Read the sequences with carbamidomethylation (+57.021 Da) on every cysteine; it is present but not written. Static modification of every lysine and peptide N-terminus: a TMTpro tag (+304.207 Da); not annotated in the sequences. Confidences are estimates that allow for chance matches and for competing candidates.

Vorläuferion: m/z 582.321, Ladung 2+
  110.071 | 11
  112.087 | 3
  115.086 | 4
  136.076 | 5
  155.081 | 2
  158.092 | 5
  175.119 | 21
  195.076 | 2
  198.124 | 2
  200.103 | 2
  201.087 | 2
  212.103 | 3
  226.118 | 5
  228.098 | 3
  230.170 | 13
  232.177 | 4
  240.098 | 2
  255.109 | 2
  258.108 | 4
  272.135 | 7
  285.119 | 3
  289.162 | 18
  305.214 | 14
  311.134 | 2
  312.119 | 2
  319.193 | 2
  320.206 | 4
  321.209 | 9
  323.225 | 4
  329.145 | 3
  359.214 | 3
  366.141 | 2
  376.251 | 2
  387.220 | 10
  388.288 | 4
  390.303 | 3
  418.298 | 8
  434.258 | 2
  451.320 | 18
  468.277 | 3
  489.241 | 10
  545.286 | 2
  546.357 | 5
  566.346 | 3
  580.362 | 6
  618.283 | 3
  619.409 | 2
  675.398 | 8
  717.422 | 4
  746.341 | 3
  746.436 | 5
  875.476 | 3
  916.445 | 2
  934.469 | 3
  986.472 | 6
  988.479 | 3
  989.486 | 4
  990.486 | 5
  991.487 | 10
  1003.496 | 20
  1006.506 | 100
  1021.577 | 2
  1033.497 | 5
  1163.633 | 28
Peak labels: y1 +R at 175.119; y2 +N at 289.162; y4 +AE at 489.241; y5 +E at 618.283; y6 +Q at 746.341; b1 +L at 418.298; b2 +Q at 546.357; b3 +E at 675.398; b4 +A at 746.436; b5 +E at 875.476; y1-NH3 at 158.092; y2-NH3 at 272.135; a1 at 390.303; parent at 1163.633; int QEA-H2O at 311.134; int QEA at 329.145; R-NH3 immonium at 112.087; cleaved tag at 305.214
Suggested sequence: LQEAENR
Conf.: high
Modifications: only the fixed ones | Molecular formula: C42[13C]7H83N13[15N]2O17 | Calculated monoisotopic mass: 1162.6267 Da | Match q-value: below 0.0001 | Species: Mus musculus | Order not fixed by the main ion series: none

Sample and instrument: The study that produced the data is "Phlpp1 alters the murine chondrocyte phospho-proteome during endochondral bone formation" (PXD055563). The sample was taken from Mus musculus. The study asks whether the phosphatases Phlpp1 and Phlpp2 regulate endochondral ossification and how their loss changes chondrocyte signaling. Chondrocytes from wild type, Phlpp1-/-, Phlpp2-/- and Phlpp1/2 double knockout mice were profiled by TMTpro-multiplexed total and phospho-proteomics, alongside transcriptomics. Recorded for this sample: material: chondrocytes; extract: total protein (unenriched); fraction: 05. Peptides were generated by digestion with trypsin. What were the spectra measured on? Orbitrap Fusion Lumos.